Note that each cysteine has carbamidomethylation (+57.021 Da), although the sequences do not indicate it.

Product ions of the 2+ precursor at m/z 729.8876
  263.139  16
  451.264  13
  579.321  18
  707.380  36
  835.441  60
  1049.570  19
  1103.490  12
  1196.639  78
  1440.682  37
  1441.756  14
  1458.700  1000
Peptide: VYFK(+86.04)QQQYLR (good)
Monoisotopic mass: 1457.7667 Da | Precursor error: -4.1 ppm | Organism: Mus musculus | Observed mass: 1457.761 Da | Order not shown by the fragments: V1-Y2, Y8-R10
Annotated peaks: y3 at 451.26 | y4 at 579.32 | y5 at 707.38 | y6 at 835.44 | y7 at 1049.57 | y8 at 1196.64 | b2 at 263.14

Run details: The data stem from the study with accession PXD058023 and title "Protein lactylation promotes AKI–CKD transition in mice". Species sampled: Mus musculus. Sample details: material: kidney. Peptides were generated by digestion with trypsin. Measured on timsTOF Pro. Charge deconvolution was applied to those fragments whose charge was readable.